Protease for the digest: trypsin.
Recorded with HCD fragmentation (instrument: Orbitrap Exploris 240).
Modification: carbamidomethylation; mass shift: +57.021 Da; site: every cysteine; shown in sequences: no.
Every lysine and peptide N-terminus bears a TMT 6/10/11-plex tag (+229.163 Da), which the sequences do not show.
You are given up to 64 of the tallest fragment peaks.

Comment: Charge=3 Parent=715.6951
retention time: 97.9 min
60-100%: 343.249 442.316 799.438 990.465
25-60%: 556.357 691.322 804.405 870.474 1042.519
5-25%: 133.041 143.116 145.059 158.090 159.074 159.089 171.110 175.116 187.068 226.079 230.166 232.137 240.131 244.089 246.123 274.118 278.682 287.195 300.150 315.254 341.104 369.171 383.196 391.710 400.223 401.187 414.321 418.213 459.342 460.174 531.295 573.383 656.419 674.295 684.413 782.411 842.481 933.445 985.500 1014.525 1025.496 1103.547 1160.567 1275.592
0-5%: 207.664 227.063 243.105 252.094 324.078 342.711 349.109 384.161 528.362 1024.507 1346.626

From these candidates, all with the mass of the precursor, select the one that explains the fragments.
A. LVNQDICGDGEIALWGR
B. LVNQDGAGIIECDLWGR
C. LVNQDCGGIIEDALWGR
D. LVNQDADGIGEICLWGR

Option D: LVNQDADGIGEICLWGR.

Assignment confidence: high, 99%
Matched peaks: immonium C(cam) (133.041); int. GI-CO (143.116); y1-NH3 (158.090); int. DA-CO (159.074); immonium W (159.089); int. GI (171.110); y1 (175.116); int. DA (187.068); tag ion (230.166); y2 (232.137); int. NQ (243.105); int. QD (244.089); int. IC-CO (246.123); int. IC (274.118); int. IGE (300.150); a1 (315.254); b1 (343.249); y3-NH3 (401.187); a2 (414.321); y3 (418.213); b2 (442.316); a3 (528.362); y4 (531.295); b3 (556.357); a4 (656.419); y5-NH3 (674.295); b4 (684.413); y5 (691.322); b5-NH3 (782.411); b5 (799.438); y6 (804.405); a6 (842.481); b6 (870.474); y7 (933.445); b7 (985.500); y8 (990.465); a8 (1014.525); b8-H2O (1024.507); b8-NH3 (1025.496); b8 (1042.519); y9 (1103.547); y10 (1160.567); y11 (1275.592); y12 (1346.626)